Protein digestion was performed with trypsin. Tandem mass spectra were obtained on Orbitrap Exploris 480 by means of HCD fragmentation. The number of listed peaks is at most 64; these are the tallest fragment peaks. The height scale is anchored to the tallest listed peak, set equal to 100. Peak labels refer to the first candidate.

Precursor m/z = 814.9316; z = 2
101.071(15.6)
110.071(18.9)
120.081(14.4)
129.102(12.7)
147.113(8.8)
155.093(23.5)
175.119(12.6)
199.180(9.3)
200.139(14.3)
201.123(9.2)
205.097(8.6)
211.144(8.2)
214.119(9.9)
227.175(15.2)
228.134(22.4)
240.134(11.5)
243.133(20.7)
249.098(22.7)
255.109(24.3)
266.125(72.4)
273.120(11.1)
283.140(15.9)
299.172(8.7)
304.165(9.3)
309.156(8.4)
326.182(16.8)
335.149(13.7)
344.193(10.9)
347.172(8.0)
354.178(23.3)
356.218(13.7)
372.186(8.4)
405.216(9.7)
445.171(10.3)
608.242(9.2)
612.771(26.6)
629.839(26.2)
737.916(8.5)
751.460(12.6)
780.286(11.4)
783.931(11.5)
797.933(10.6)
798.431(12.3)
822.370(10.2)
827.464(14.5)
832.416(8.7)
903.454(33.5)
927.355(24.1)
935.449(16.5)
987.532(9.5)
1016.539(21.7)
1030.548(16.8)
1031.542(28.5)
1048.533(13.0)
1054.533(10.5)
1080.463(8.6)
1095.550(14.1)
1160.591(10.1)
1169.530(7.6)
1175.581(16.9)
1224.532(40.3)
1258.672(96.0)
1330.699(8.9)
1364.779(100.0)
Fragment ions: 175.119 is y1, 200.139 is a2, 228.134 is b2, 299.172 is b3, 832.416 is y8, 903.454 is y9, 1016.539 is y10, 1330.699 is y13
Interpretation: NLASNLIAEDGSVGIR
Certainty: very likely, 90%
Other contenders: none in contention
Modifications: none
Elemental formula: C68H117N21O25
Monoisotopic mass: 1627.8529 Da
Explained intensity: 11%
Backbone bonds with an ion: 6 of 15
Likely also present: GGASVPLILNETAMEK (2+, m/z 815.43): 147.113 is y1, 273.120 is b4, 372.186 is b5, 822.370 is y7, 935.449 is y8, 1048.533 is y9, 1258.672 is y11